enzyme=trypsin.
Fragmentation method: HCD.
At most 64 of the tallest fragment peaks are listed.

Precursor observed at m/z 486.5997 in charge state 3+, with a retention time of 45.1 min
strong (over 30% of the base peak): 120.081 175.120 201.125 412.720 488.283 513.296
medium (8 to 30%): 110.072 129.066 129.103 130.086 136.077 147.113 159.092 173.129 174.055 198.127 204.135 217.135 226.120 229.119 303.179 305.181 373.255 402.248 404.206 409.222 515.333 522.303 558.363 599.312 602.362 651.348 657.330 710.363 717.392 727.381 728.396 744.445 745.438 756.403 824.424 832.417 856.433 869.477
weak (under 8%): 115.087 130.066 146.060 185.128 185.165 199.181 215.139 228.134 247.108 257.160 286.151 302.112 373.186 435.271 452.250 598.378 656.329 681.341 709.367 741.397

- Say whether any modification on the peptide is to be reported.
  The answer is no.

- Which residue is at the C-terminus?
  The residue is arginine (R).

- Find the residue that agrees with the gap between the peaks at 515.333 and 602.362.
  The spacing comes out at 87.029. That corresponds to serine (S), residue mass 87.032.

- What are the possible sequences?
  - RLGWIDDSLVQR - confident

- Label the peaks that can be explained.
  {"immonium W": 159.092, "y1": 175.120, "y2-NH3": 286.151, "y2": 303.179, "b5-NH3(2+)": 305.181, "y3": 402.248, "b4": 513.296, "y4": 515.333, "y5": 602.362, "y11(2+)": 651.348, "y6": 717.392, "y7": 832.417, "b7": 856.433}

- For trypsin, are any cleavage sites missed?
  1 left uncut: after R1.